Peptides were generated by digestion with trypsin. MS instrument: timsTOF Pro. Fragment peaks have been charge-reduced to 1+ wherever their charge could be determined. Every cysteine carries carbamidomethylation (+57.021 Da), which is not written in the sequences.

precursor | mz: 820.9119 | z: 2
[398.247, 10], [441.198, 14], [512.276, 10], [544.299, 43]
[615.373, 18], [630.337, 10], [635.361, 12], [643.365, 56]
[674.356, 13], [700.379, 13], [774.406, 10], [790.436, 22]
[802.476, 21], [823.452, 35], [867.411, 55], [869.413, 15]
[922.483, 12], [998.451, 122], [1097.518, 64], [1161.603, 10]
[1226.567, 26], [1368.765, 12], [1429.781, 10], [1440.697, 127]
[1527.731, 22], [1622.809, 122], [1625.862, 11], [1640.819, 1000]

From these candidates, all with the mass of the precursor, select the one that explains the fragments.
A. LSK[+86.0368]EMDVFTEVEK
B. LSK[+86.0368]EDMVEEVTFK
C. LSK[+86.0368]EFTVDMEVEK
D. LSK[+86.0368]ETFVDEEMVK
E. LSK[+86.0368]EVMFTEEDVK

E, namely LSK[+86.0368]EVMFTEEDVK. Count the b and y ions that match: 5 for A, 5 for B, 5 for C, 5 for D and 9 for E.

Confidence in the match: 0.90
Peak annotations: 867.411 (y7), 998.451 (y8), 1097.518 (y9), 1226.567 (y10), 1440.697 (y11), 1527.731 (y12), 544.299 (b4), 643.365 (b5), 774.406 (b6), 615.373 (a5), 1640.819 (prec)